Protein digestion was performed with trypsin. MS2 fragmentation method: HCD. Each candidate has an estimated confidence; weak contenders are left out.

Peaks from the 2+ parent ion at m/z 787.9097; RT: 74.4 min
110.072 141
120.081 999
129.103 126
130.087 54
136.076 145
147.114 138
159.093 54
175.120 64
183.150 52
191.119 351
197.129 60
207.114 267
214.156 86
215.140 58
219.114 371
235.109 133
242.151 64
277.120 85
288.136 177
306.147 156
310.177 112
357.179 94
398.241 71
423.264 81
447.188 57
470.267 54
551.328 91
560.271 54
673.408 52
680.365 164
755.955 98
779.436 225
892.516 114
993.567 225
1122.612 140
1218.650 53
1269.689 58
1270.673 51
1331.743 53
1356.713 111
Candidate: FASFETIVEQIYK
Match confidence: 0.50
Also possible: FASFETIVEQLYK 0.50
Neutral mass: 1573.805 Da
Assigned peaks under the best match: 120.081: F immonium, 129.103: y1-H2O, 130.087: y1-NH3, 136.076: Y immonium, 147.114: y1, 191.119: a2, 197.129: int(TI-H2O), 207.114: int(SF-CO), 214.156: int(QI-CO), 215.140: int(TI), 219.114: b2, 235.109: int(SF), 242.151: int(QI), 277.120: int(FE), 288.136: b3-H2O, 306.147: b3, 310.177: y2, 357.179: int(VEQ), 423.264: y3, 470.267: int(IVEQ), 551.328: y4, 680.365: y5, 779.436: y6, 892.516: y7, 993.567: y8, 1122.612: y9, 1269.689: y10, 1356.713: y11